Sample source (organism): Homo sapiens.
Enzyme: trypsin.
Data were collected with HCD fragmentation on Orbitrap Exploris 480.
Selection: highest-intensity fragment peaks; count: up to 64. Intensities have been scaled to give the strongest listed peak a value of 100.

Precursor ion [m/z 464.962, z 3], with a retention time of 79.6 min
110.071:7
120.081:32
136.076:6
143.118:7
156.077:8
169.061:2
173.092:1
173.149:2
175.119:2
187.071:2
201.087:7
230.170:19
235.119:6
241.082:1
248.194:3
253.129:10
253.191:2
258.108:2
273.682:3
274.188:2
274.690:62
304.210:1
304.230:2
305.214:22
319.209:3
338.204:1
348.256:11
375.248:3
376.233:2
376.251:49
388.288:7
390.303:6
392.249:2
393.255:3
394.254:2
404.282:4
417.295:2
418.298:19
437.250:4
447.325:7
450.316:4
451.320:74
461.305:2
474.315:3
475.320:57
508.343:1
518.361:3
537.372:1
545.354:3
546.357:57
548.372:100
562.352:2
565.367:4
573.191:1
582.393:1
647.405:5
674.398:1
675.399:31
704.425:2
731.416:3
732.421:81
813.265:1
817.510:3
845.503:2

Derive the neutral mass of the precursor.
Using (m/z − 1.00728) × 3, the mass is 1391.864 Da.

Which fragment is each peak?
- 169.061: internal-EG-18
- 173.092: internal-AE-28
- 187.071: internal-EG
- 201.087: internal-AE
- 258.108: internal-AEG
- 274.690: y2^2
- 305.214: intact tag
- 348.256: a1
- 376.251: b1
- 447.325: a2
- 451.320: y1
- 475.320: b2
- 518.361: a3
- 546.357: b3
- 548.372: y2
- 647.405: a4
- 675.399: b4
- 704.425: a5
- 732.421: b5
- 817.510: a6
- 845.503: b6

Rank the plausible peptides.
[+304.2071]-AVAEGIPK[+304.2071] (almost certain, 99%)

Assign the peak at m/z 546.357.
Ion: b3. m/z: 546.357. Corresponds to the first 3 residues (AVA), charge 1+.

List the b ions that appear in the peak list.
b1, b2, b3, b4, b5 and b6.

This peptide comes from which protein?
Methylmalonyl-CoA mutase, mitochondrial (MMUT, P22033), residues 458 to 465.